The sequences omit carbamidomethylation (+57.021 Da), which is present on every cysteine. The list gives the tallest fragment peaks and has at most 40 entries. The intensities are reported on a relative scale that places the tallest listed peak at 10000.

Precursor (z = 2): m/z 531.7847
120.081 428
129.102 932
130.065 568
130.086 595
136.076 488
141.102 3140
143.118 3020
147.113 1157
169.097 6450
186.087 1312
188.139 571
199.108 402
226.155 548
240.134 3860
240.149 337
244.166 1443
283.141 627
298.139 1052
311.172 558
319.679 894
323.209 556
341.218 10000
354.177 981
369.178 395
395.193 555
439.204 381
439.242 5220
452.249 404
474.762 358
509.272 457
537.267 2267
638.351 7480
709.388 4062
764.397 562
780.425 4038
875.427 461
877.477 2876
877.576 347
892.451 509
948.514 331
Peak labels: y1 +K = 147.113; y2 +P = 244.166; y3 +P = 341.218; y6 +PAE = 638.351; y6++ = 319.679; y7 +A = 709.388; y8 +A = 780.425; y9 +P = 877.477; y9++ = 439.242; y10 +A = 948.514; y10++ = 474.762; b2 +(carb)-AA = 186.087; b3 +P = 283.141; b4 +A = 354.177; y1-H2O = 129.102; y1-NH3 = 130.086; y2-H2O = 226.155; y3-H2O = 323.209; y4-H2O = 452.249; int(AP-CO) = 141.102; int(AP) = 169.097; int(APA) = 240.134; int(PAE) = 298.139; int(APAA) = 311.172; int(APAE) = 369.178; int(PAEP) = 395.193; int(PAAPAE) = 537.267
Best match: (carb)-AAPAAPAEPPK
Confidence in the match: fairly confident, 85%
Molecular formula: C47H75N13O15; Calculated monoisotopic mass: 1061.5506 Da; Error: +4.0 ppm; Intensity explained: 88%; Bonds covered: 8 of 10; Source protein: Large ribosomal subunit protein eL33 (LOC113493012, A0A7E5VE68); Precursor neutral mass: 1061.555 Da

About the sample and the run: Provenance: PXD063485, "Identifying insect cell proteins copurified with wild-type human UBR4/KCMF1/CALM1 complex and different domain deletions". The biological source of the sample is Trichoplusia ni. Experimental condition: strain: High Five cells; material: purified recombinant human UBR4/KCMF1/CALM1 complex with copurified insect proteins; extract: HisTrap affinity and size-exclusion purification. The proteins were cleaved with trypsin. Acquisition: HCD on Orbitrap Exploris 480.